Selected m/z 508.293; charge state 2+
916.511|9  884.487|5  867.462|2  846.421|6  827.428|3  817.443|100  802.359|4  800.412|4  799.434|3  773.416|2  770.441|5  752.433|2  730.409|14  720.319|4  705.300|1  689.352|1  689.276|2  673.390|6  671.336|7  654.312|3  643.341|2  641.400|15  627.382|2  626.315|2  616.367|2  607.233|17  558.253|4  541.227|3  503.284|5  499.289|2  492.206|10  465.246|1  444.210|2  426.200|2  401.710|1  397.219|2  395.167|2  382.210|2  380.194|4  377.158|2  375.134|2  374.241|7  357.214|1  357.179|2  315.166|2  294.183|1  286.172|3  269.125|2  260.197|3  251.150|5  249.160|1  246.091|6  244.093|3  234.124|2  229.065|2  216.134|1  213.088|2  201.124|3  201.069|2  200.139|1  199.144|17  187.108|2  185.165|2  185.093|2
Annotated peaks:
817.443  y(8)
199.144  b(2)
730.409  y(7)
916.511  y(9)
374.241  y(3)
673.390  y(6)
503.284  y(4)
800.412  y(8)-NH3
260.197  y(2)
799.434  y(8)-H2O
244.093  internal EN
616.367  y(5)
382.210  b(5)-H2O
499.289  parent-H2O²⁺
187.108  internal VS
315.166  internal SGGL
357.179  internal LEN
357.214  y(3)-NH3
Top hit: VVSGGLENIK
How sure: 0.99
Modified residues: none | Formula: C44H78N12O15 | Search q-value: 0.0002 | Protein: WD repeat-containing protein JIP5 (JIP5, Q06214) | Protein positions: 384-393 | Species: Saccharomyces cerevisiae | Order taken from the database: I9-K10

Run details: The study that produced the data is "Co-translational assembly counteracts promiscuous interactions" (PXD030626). The sample was taken from Saccharomyces cerevisiae. Sample details: material: affinity pull-down eluate. The protease used was trypsin. The peptides were measured on Orbitrap Fusion Lumos. Charge deconvolution was applied to those fragments whose charge was readable.